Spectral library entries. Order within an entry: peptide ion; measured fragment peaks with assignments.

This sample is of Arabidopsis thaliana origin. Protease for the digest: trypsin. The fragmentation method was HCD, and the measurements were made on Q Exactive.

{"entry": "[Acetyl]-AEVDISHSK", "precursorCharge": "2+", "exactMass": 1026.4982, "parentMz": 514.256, "msms": {"72.08": [396, "imm. V"], "74.06": 76, "84.04": [131, "imm. E-H2O"], "84.08": [176, "imm. K-NH3"], "86.06": [200, "a1"], "86.10": [506, "imm. L/I"], "102.06": [779, "imm. E"], "110.07": [160, "imm. H"], "114.06": [817, "b1"], "129.10": [258, "y1-H2O"], "130.09": [68, "y1-NH3"], "147.11": [119, "y1"], "183.11": [125, "internal IS-H2O"], "201.12": [231, "internal IS"], "212.10": 92, "225.10": [89, "internal SH"], "229.12": [76, "internal EV"], "233.13": 77, "234.14": [159, "y2"], "238.12": 97, "243.10": [862, "b2"], "311.17": 91, "314.17": [91, "a3"], "326.13": [87, "internal EVD-H2O"], "342.16": [104, "b3"], "344.14": [67, "internal EVD"], "371.20": [172, "y3"], "393.21": [128, "y7^2"], "440.22": [63, "y4-H2O"], "448.73": [266, "y8-H2O^2"], "458.24": [379, "y4"], "540.24": 71, "571.32": [338, "y5"], "590.32": 98, "668.34": [107, "y6-H2O"], "686.35": [1000, "y6"], "785.41": [441, "y7"], "786.43": 112, "896.44": [71, "y8-H2O"], "914.46": [138, "y8"]}}
Estimated confidence: very high